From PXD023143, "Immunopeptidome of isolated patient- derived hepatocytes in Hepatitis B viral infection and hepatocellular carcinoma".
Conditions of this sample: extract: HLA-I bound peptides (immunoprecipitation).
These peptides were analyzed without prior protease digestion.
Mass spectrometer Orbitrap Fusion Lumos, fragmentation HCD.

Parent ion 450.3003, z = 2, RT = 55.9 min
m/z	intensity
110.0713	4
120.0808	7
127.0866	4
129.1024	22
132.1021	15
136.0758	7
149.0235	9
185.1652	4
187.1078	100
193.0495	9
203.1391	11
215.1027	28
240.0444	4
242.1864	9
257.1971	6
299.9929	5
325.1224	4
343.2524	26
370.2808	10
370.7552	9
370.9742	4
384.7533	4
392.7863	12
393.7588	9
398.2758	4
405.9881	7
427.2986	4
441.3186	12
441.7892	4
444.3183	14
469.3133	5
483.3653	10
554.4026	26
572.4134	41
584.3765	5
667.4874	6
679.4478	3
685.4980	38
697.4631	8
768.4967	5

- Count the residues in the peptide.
  8 residues long.

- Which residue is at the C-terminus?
  Leucine or isoleucine, symbol L/I.

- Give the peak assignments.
  132.10 -> y1+ +L; 203.14 -> y2+ +A; 444.32 -> y4+ +KL; 572.41 -> y5+ +K; 685.50 -> y6+ +I; 343.25 -> y6++; 392.79 -> y7++ +V; 215.10 -> b2+ +DV; 584.38 -> b5+ +IKK; 697.46 -> b6+ +L; 768.50 -> b7+ +A; 384.75 -> b7++; 679.45 -> b6-H2O+; 187.11 -> a2+; 441.79 -> p-NH3++; 242.19 -> int(IK); 257.20 -> int(KK); 370.28 -> int(IKK); 441.32 -> int(KKLA); 483.37 -> int(IKKL)

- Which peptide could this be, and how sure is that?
  DVIKKLAL (confidence 99%)

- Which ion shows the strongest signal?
  m/z 187.1078 represents a2+, namely the first 2 residues (DV), charge 1+, minus CO.